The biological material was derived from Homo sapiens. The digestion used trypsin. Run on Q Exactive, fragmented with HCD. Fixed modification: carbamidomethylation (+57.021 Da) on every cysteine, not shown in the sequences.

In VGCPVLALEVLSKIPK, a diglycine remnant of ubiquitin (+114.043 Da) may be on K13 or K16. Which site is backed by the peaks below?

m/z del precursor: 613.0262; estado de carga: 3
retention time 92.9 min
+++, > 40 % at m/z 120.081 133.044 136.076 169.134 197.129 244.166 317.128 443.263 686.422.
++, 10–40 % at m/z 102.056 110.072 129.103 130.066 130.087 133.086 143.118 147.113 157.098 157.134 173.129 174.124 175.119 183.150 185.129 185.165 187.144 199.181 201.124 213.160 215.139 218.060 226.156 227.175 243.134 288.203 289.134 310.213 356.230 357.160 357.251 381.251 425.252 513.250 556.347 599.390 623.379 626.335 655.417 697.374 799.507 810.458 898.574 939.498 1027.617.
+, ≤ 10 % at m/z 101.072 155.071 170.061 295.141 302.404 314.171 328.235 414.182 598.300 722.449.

With the modification at K13, the peptide reads VGCPVLALEVLSK(gg)IPK. Judged by y(1) at 147.113, y(2) at 244.166 and y(3) at 357.251, the fit is to K13 and not to K16.

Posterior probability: 0.99
Assigned peaks: 147.113 (y(1)), 244.166 (y(2)), 357.251 (y(3)), 599.390 (y(4)), 686.422 (y(5)), 799.507 (y(6)), 898.574 (y(7)), 1027.617 (y(8)), 157.098 (b(2)), 317.128 (b(3)), 414.182 (b(4)), 513.250 (b(5)), 626.335 (b(6)), 697.374 (b(7)), 810.458 (b(8)), 939.498 (b(9)), 130.087 (y(1)-NH3), 226.156 (y(2)-H2O), 129.103 (a(2)), 289.134 (a(3)), 310.213 (int(PVL)), 314.171 (int(ALE)), 357.160 (int(CPV)), 381.251 (int(PVLA)), 425.252 (int(LSK(gg)-H2O)), 443.263 (int(LSK(gg))), 556.347 (int(LSK(gg)I)), 623.379 (int(PVLALE)), 102.056 (imm. E), 133.044 (imm. C(cam))